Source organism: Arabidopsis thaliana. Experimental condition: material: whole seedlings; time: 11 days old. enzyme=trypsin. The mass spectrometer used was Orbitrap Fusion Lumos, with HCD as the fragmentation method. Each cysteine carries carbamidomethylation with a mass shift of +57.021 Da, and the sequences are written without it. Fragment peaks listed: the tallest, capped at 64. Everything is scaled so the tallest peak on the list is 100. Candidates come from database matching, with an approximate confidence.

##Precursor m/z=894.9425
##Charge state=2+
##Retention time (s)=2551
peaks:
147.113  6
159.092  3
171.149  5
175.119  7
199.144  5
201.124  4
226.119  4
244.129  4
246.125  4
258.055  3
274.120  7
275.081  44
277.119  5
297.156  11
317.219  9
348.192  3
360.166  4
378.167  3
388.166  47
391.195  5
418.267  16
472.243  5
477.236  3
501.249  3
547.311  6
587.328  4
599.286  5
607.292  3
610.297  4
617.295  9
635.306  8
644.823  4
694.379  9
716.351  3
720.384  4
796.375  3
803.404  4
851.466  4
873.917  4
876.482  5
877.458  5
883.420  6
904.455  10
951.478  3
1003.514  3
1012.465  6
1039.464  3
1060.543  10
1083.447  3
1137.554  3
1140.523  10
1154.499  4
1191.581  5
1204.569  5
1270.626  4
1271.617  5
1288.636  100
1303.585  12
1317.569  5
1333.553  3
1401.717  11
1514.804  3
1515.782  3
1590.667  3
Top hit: NCLLPMGVTSENVAQR
Confidence: 99%
Alternatives: none found
Modified residues: only the fixed ones; Formula: C73H125N23O25S2; Calculated monoisotopic mass: 1787.8658 Da; Mass error: +2.6 ppm; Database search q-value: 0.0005; Protein: 3-ketoacyl-CoA thiolase 2, peroxisomal (PED1, Q56WD9); Position in protein: 191-206; Protein's organism: Arabidopsis thaliana; Termini: one end was not made by the enzyme; Order not shown by the fragments: N1-C2, S10-E11, N12-Q15
Ions assigned: y1 = 175.119 | int VT = 201.124 | b2-NH3 = 258.055 | int CL = 274.120 | b2 = 275.081 | b3 = 388.166 | b4 = 501.249 | y5 = 587.328 | y12^2 = 644.823 | y7 = 803.404 | y8 = 904.455 | y9 = 1003.514 | y10 = 1060.543 | y11 = 1191.581 | y12-H2O = 1270.626 | y12-NH3 = 1271.617 | y12 = 1288.636 | y13 = 1401.717 | y14 = 1514.804